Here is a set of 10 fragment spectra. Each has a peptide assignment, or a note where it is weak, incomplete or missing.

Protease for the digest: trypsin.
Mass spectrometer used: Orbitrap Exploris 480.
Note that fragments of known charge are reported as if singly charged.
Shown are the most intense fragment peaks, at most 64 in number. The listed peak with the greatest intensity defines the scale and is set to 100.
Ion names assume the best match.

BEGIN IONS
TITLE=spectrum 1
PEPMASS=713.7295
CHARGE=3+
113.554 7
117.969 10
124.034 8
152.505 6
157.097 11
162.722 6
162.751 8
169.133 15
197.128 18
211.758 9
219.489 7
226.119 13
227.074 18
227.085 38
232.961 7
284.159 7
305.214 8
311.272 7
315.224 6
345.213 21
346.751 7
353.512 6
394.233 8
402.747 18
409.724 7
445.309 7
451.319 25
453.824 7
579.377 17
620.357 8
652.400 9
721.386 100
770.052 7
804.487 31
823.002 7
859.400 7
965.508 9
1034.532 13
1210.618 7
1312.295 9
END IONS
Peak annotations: 169.133: internal PV-CO | 197.128: internal PV | 226.119: internal PQ | 284.159: internal SPV | 305.214: tag ion | 394.233: y4-NH3++ | 402.747: y4++ | 451.319: y1 | 579.377: y2 | 721.386: b4 | 804.487: y4 | 965.508: b6 | 1034.532: b7-H2O
Possible sequences:
1. (tmtpro)-GMLDPFSPVSPQQK(tmtpro)	high, 90%
PTMs: a TMTpro tag on the N-terminus and a TMTpro tag on K14
Theoretical neutral mass: 2138.1691 Da
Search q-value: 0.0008
Measured neutral mass: 2138.167 Da

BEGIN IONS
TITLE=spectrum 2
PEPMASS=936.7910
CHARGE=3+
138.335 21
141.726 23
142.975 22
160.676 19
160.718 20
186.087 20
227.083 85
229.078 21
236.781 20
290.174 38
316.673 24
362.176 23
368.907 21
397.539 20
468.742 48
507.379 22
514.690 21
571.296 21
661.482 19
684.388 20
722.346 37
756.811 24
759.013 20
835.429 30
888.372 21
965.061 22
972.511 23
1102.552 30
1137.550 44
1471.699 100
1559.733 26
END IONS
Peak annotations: 722.346: b3 | 835.429: b4 | 972.511: y9 | 1137.550: b7 | 1471.699: y14
Possible sequences:
1. (tmtpro)-EQC(cam)LTSNISPSGEENAEIGELAR	low, 60%
Measured neutral mass: 2807.351 Da

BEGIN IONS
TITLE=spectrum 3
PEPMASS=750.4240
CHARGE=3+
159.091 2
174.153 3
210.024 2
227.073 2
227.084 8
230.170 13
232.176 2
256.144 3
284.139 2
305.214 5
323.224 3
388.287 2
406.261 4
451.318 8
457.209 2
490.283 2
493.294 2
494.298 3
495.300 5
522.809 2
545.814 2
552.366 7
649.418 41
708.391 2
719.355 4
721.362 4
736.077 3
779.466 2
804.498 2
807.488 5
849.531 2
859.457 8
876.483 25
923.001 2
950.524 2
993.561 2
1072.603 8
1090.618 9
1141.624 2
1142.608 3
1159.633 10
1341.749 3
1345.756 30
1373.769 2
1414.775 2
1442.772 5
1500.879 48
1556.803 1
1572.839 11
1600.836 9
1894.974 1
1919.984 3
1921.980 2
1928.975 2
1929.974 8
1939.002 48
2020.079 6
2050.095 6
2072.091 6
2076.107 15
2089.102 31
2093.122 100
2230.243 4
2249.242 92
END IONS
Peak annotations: 159.091: immonium W | 305.214: tag ion | 406.261: b1 | 451.318: y1 | 545.814: y7++ | 552.366: y2 | 649.418: y3 | 807.488: y5 | 859.457: b6-NH3 | 876.483: b6 | 993.561: y6 | 1072.603: b8 | 1090.618: y7 | 1141.624: b9-H2O | 1142.608: b9-NH3 | 1159.633: b9 | 1373.769: y10 | 1414.775: a11 | 1442.772: b11 | 1572.839: a13 | 1600.836: b13 | 2249.242: precursor
Possible sequences:
1. (tmtpro)-TAAGRDPVSPWGTPTK(tmtpro)	very high, 99%
PTMs: a TMTpro tag on the N-terminus and a TMTpro tag on K16
Theoretical neutral mass: 2248.2461 Da
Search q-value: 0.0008
Measured neutral mass: 2248.250 Da

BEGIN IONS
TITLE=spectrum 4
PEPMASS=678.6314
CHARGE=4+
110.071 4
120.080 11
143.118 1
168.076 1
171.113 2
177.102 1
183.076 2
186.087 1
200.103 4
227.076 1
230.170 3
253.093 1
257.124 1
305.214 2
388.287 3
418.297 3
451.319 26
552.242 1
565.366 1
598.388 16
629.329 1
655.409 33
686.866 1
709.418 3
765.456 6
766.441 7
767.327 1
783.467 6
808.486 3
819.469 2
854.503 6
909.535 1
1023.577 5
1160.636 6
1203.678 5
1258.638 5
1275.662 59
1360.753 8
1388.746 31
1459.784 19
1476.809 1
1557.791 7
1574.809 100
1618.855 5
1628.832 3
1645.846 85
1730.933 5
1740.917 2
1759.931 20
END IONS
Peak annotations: 110.071: immonium H | 120.080: immonium F | 143.118: internal VA-CO | 171.113: internal VA | 186.087: internal QG | 200.103: internal AQ | 253.093: internal HD | 257.124: internal AQG | 305.214: tag ion | 418.297: b1 | 451.319: y1 | 565.366: b2 | 598.388: y2 | 629.329: b9-H2O++ | 655.409: y3 | 709.418: b4 | 765.456: y4-H2O | 766.441: y4-NH3 | 783.467: y4 | 808.486: b5 | 854.503: y5 | 909.535: b6 | 1023.577: b7 | 1160.636: b8 | 1258.638: b9-NH3 | 1275.662: b9 | 1360.753: a10 | 1388.746: b10 | 1459.784: b11 | 1557.791: b12-NH3 | 1574.809: b12 | 1628.832: b13-NH3 | 1645.846: b13 | 1740.917: b14-H2O
Possible sequences:
1. (tmtpro)-LFGSVTNHDIADALVAQGFK(tmtpro)	very high, 99%
PTMs: a TMTpro tag on the N-terminus and a TMTpro tag on K20
Theoretical neutral mass: 2710.4939 Da
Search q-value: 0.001
Measured neutral mass: 2710.496 Da

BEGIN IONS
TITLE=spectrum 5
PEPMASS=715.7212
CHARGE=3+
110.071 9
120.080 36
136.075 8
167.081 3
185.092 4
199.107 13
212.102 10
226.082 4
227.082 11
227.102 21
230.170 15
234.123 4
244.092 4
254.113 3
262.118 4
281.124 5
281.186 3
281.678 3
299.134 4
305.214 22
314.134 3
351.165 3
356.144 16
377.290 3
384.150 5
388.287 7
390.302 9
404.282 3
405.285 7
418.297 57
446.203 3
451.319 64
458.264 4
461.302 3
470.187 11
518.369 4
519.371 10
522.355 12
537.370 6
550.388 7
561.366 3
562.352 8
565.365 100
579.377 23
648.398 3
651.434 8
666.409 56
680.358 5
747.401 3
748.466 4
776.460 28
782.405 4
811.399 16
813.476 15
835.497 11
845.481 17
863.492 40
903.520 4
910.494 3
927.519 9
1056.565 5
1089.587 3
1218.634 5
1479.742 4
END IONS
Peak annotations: 120.080: immonium F | 167.081: internal SP-H2O | 185.092: internal SP | 199.107: internal PE-CO | 212.102: internal PN | 226.082: internal EN-H2O | 227.102: internal PE | 234.123: internal NF-CO | 244.092: internal EN | 262.118: internal NF | 281.124: internal PNS-H2O | 281.678: y2-NH3++ | 299.134: internal PNS | 305.214: tag ion | 314.134: internal SPE | 356.144: internal PEE | 390.302: a1 | 418.297: b1 | 446.203: internal FPNS | 451.319: y1 | 470.187: internal PEEN | 537.370: a2 | 561.366: y2-H2O | 562.352: y2-NH3 | 565.365: b2 | 579.377: y2 | 648.398: y3-H2O | 666.409: y3 | 748.466: a4 | 776.460: b4 | 813.476: y4 | 835.497: a5 | 845.481: b5-H2O | 863.492: b5 | 910.494: y5-NH3 | 927.519: y5 | 1056.565: y6 | 1089.587: b7 | 1218.634: b8 | 1479.742: b10
Possible sequences:
1. (tmtpro)-IFPNSPEENFSQK(tmtpro)	very high, 99%
PTMs: a TMTpro tag on the N-terminus and a TMTpro tag on K13
Theoretical neutral mass: 2144.1399 Da
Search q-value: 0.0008
Measured neutral mass: 2144.142 Da

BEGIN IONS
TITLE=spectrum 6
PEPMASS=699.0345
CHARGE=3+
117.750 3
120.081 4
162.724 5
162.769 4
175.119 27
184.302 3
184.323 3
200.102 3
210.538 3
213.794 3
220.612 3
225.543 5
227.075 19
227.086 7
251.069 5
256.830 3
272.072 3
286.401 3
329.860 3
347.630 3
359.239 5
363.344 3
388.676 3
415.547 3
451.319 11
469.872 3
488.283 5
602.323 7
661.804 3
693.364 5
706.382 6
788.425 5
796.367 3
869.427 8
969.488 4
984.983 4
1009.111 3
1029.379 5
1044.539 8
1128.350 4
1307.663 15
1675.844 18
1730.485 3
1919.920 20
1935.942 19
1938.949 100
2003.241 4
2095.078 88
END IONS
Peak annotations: 120.081: immonium F | 175.119: y1 | 359.239: y3 | 488.283: y4 | 602.323: y5 | 706.382: b3-NH3 | 788.425: y7 | 1044.539: y10 | 1307.663: b9 | 1675.844: y15 | 2095.078: precursor
Possible sequences:
1. (tmtpro)-DRFEAQGAQSVNEALR	high, 90%
PTMs: a TMTpro tag on the N-terminus
Theoretical neutral mass: 2094.0779 Da
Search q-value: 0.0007
Measured neutral mass: 2094.082 Da

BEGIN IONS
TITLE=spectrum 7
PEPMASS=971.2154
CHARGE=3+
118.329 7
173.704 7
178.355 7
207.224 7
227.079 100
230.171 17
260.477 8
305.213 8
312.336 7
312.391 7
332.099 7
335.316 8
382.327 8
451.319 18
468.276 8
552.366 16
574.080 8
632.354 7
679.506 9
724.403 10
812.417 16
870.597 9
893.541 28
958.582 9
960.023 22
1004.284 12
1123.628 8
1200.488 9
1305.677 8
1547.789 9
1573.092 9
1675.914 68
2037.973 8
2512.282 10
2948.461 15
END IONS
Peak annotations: 305.213: tag ion | 451.319: y1 | 468.276: b1 | 552.366: y2 | 724.403: b7++ | 893.541: y5 | 1123.628: y7 | 1675.914: b9
Possible sequences:
1. (tmtpro)-YLDDK(tmtpro)GFIDIETPMLTK(tmtpro)	high, 90%
PTMs: a TMTpro tag on the N-terminus, a TMTpro tag on K5 and a TMTpro tag on K17
Theoretical neutral mass: 2910.6234 Da
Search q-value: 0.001
Measured neutral mass: 2910.624 Da

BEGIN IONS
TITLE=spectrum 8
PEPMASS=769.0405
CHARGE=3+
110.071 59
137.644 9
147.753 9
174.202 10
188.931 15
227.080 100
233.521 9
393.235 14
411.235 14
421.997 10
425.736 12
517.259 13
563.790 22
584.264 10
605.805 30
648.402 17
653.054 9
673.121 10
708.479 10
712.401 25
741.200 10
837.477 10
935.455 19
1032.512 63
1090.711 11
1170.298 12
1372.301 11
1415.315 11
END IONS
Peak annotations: 110.071: immonium H | 563.790: b6++ | 648.402: b3-CH4SO | 712.401: b3 | 935.455: y9 | 1032.512: y10
Possible sequences:
1. (tmtpro)-FM(ox)LHYNM(ox)PPFATGETGR	high, 90%
PTMs: a TMTpro tag on the N-terminus, oxidation on M2 and oxidation on M7
Theoretical neutral mass: 2304.0992 Da
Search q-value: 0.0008
Measured neutral mass: 2304.100 Da

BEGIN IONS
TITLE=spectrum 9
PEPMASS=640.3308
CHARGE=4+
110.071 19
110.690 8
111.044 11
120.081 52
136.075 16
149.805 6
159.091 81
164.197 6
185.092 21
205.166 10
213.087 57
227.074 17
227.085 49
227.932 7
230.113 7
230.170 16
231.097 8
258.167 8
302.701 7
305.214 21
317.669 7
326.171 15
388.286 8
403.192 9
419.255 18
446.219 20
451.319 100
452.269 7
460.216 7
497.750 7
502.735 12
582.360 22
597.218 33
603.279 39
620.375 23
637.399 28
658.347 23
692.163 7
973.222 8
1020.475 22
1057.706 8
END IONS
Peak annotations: 110.071: immonium H | 120.081: immonium F | 159.091: immonium W | 185.092: internal PD-CO | 213.087: internal PD | 305.214: tag ion | 326.171: internal IPD | 403.192: b4++ | 451.319: y1 | 460.216: b5++ | 582.360: y2 | 603.279: b8++ | 658.347: b3 | 1020.475: b6
Possible sequences:
1. (tmtpro)-THDM(ox)NTANWIPDLFMK(tmtpro)	high, 90%
PTMs: a TMTpro tag on the N-terminus, oxidation on M4 and a TMTpro tag on K16
Theoretical neutral mass: 2557.2954 Da
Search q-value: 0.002
Measured neutral mass: 2557.294 Da

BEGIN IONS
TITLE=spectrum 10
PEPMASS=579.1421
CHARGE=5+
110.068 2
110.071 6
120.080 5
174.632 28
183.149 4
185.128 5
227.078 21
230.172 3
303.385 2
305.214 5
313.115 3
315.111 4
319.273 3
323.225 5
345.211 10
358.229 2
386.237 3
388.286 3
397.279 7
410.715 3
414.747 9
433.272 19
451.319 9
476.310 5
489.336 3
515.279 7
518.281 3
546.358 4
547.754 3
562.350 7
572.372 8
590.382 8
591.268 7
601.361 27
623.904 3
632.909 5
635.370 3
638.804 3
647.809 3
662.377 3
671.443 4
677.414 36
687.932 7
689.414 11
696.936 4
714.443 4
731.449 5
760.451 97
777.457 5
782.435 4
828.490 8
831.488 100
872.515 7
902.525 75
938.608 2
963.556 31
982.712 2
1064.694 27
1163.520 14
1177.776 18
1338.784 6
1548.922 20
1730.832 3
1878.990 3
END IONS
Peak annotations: 305.214: tag ion | 433.272: b2 | 451.319: y1 | 562.350: y2-H2O | 601.361: b4 | 677.414: y3 | 714.443: b5 | 828.490: b7 | 1338.784: y6 | 1548.922: y8
Possible sequences:
1. (tmtpro)-GAPAIGGMSALIPIK(tmtpro)NDPEK(tmtpro)	high, 90%
PTMs: a TMTpro tag on the N-terminus, a TMTpro tag on K15 and a TMTpro tag on K20
Theoretical neutral mass: 2890.6772 Da
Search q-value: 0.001
Measured neutral mass: 2890.674 Da